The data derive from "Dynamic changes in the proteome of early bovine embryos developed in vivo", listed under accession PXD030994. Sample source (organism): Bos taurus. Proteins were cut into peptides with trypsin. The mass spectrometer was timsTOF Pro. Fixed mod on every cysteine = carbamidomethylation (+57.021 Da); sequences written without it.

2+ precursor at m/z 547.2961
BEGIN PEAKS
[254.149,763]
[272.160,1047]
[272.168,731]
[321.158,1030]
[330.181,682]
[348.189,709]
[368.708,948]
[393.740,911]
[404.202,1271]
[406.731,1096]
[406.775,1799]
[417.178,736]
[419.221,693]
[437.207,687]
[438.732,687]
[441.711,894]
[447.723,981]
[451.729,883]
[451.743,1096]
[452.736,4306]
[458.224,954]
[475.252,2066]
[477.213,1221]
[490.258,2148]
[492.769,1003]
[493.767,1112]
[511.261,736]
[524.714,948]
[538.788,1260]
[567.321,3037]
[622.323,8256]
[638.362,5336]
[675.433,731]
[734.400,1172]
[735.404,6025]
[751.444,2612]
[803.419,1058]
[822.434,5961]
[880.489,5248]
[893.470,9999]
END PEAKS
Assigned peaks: y4 475.252, y5 +F 622.323, y6 +L 735.404, y7 +S 822.434, y8 +A 893.470, b3 +SLA 272.160, y4-NH3 458.224, b3-H2O 254.149, p-NH3(2+) 538.788, int SLF-H2O 330.181, int SLF 348.189
Ranking:
#1 SLASLFAEQK, 99%
Modified residues: none; Chemical formula: C49H80N12O16; Theoretical neutral mass: 1092.5815 Da; Bond coverage: 5 of 9; Protein match: MYB binding protein 1a (MYBBP1A, E1BKX3); Protein positions: 802-811; Organism: Bos taurus